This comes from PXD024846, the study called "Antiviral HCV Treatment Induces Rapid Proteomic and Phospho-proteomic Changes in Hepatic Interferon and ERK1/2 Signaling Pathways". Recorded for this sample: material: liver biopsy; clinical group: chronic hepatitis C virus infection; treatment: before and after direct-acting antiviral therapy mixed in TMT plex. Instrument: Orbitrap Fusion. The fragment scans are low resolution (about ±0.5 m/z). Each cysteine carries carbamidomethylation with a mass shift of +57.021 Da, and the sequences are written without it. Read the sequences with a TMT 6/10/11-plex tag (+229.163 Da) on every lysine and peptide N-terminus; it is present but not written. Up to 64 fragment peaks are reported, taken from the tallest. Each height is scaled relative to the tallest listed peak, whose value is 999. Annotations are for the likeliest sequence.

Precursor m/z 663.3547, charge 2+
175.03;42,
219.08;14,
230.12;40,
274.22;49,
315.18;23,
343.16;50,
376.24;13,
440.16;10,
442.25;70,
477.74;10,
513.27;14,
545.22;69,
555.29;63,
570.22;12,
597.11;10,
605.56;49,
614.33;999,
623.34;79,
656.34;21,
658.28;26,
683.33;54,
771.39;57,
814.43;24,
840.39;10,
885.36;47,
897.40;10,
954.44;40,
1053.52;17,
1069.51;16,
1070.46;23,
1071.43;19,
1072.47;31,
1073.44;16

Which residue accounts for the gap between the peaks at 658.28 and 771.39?
Spacing 113.11 -> leucine or isoleucine (L/I), residue mass 113.08.

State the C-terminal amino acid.
That is arginine (R).

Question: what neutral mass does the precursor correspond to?
1324.695 Da, i.e. (m/z − 1.00728) × 2.

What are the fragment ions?
m/z 175.03: y1 +R
m/z 274.22: y2 +V
m/z 555.29: y4 +NS[Phospho]
m/z 545.22: b3 +ISD
m/z 658.28: b4 +I
m/z 771.39: b5 +L
m/z 570.22: y5-H3PO4
m/z 683.33: y6-H3PO4
m/z 954.44: b7-H3PO4
m/z 1053.52: b8-H3PO4
m/z 315.18: a1
m/z 614.33: prec-H3PO4++

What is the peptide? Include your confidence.
ISDILNS[Phospho]VR
Est. probability: 0.99

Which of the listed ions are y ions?
y1, y2 and y4.

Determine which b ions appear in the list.
b3, b4 and b5.

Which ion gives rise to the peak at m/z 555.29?
m/z 555.29 is y4: the last 4 residues (NSVR), charge 1+.